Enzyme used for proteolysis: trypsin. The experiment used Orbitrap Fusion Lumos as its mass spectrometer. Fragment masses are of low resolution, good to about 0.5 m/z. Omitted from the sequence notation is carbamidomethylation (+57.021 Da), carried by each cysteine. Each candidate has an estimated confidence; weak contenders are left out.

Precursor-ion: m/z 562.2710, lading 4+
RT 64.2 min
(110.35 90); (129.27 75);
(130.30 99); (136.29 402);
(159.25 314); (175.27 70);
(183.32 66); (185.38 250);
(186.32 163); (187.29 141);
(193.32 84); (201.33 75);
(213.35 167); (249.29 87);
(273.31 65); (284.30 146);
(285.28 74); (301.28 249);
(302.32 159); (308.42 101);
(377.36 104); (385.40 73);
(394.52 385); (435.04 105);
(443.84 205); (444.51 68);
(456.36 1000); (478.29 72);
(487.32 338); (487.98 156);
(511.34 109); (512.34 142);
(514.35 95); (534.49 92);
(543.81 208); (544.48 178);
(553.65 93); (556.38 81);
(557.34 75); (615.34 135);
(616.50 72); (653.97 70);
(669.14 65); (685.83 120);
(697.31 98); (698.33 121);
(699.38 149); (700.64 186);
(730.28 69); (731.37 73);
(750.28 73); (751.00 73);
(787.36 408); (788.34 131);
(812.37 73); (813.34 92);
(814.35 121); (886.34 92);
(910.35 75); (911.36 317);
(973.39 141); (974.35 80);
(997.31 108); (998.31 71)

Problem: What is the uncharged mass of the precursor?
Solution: (m/z − 1.00728) × 4 = 2245.055 Da.

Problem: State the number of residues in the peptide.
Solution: Residues: 19.

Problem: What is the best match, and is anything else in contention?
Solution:
#1 YHPLWDQGYLSVGDTHTTR 99%

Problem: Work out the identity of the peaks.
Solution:
ion	m/z
imm. Y	136.29
imm. W	159.25
y1	175.27
a2	273.31
b2	301.28
y5 2+	308.42
y3	377.36
y7 2+	394.52
y8 2+	443.84
y9-H2O 2+	478.29
y9 2+	487.32
b4	511.34
y4	514.35
y10 2+	543.81
y5	615.34
y5 iso1	616.50
y12 2+	653.97
b5	697.31
y7	787.36
y7 iso1	788.34
b6	812.37
y8	886.34
y9 or y17 2+	973.39
b8	997.31
b8 iso1	998.31

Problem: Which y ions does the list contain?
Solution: y1, y3, y4, y5, y7, y8, y9, y10 and y12.

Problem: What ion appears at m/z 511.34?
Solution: That's b4 at m/z 511.34, in other words the first 4 residues (YHPL), charge 1+.

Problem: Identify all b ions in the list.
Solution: b2, b4, b5, b6 and b8.